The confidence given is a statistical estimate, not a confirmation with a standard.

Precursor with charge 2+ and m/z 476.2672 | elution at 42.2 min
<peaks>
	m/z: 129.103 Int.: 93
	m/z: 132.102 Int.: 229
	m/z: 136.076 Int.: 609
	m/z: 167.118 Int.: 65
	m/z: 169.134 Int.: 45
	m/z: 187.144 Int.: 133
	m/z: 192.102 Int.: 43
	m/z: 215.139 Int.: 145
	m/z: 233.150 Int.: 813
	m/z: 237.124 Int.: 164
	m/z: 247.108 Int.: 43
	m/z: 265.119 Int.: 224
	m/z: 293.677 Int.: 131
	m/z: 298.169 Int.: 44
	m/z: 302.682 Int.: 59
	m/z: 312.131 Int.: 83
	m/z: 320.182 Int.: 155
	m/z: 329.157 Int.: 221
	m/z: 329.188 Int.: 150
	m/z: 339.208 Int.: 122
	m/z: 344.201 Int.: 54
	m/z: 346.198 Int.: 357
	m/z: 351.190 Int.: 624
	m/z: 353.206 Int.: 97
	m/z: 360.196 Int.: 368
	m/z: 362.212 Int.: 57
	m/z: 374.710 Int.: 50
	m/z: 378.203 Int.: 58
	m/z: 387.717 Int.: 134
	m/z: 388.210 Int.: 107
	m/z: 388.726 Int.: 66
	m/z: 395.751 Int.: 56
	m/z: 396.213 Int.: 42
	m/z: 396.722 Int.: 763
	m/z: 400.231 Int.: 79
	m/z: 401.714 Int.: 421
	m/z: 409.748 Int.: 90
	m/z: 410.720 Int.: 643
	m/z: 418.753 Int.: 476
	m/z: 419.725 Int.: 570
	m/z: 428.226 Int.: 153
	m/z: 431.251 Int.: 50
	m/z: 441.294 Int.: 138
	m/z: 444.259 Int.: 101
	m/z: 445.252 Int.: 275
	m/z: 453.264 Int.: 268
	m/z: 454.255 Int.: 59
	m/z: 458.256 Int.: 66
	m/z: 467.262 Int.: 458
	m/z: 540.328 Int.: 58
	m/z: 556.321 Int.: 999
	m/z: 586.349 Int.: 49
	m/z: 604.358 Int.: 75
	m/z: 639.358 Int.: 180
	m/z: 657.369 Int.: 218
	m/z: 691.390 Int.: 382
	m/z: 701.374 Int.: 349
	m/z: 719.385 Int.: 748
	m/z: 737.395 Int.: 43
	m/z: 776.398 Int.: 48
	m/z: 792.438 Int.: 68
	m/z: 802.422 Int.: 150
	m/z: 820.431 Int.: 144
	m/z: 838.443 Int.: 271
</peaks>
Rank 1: DGRVKYTL (high, 99%)
Bond coverage: 6 of 7; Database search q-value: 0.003; Protein: Apolipoprotein B-100 (APOB, P04114); Location: 1282-1289; Protein's organism: Homo sapiens; Residues the ladder does not order: G2-R3
Peaks accounted for: y1+ 132.102, Imm-Y 136.076, y2-H2O+ 215.139, y2+ 233.150, int YT-CO 237.124, int YT-H2O 247.108, int YT 265.119, b3-NH3+ 312.131, b3+ 329.157, b6-H2O++ 351.190, b6++ 360.196, y3-H2O+ 378.203, y3+ 396.213, a4+ 400.231, b7-H2O++ 401.714, y7-H2O++ 409.748, b7++ 410.720, y7++ 418.753, b4+ 428.226, int GRVK 441.294, prec-H2O++ 467.262, b5+ 556.321, a6+ 691.390, b6-H2O+ 701.374, b6+ 719.385, a7+ 792.438, b7-H2O+ 802.422, b7+ 820.431

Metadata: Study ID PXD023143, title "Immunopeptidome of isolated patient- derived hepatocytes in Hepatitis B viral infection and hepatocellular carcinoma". The sample was taken from Homo sapiens. HLA-I immunoprecipitation from isolated hepatocytes; peptides eluted with 0.15% TFA, 10 kDa filtered, C18/HLB desalted; nanoLC (50 cm C18, 2 h gradient) on Orbitrap Fusion Lumos, positive mode, DDA with HCD fragmentation. The sample: extract: HLA-I bound peptides (immunoprecipitation). Protease: none. Instrument used: Orbitrap Fusion Lumos. Fragmentation used: HCD.